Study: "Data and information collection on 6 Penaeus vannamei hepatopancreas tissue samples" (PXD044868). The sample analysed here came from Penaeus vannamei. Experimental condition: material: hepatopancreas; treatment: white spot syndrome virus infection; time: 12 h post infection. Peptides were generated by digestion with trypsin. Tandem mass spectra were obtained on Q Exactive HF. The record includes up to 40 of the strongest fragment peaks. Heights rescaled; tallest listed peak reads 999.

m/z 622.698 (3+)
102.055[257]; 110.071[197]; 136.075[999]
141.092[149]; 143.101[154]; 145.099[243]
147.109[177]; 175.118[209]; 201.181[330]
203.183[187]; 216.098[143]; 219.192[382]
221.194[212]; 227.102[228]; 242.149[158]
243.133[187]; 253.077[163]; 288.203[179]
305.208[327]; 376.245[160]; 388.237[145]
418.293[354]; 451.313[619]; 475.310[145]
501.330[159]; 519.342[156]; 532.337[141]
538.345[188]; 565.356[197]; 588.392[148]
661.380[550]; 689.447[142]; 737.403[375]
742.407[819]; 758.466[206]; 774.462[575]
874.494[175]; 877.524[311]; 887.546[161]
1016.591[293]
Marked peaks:
451.313,y1 +K[iTRAQ8plex]
565.356,y2 +N
737.403,y4 +GD
532.337,b2 +[iTRAQ8plex]-NL
661.380,b3 +E
774.462,b4 +L
887.546,b5 +L
1016.591,b6 +E
102.055,imm E
Ranking:
1. [iTRAQ8plex]-NLELLELGDNK[iTRAQ8plex] (very strong)
Calculated monoisotopic mass: 1865.0720 Da | Explained intensity: 29% | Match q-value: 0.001 | Protein: U2A'/phosphoprotein 32 family A C-terminal domain-containing protein (C7M84_018511, A0A3R7P871) | Residues: 169-179 | Species: Penaeus vannamei | Measured neutral mass: 1865.072 Da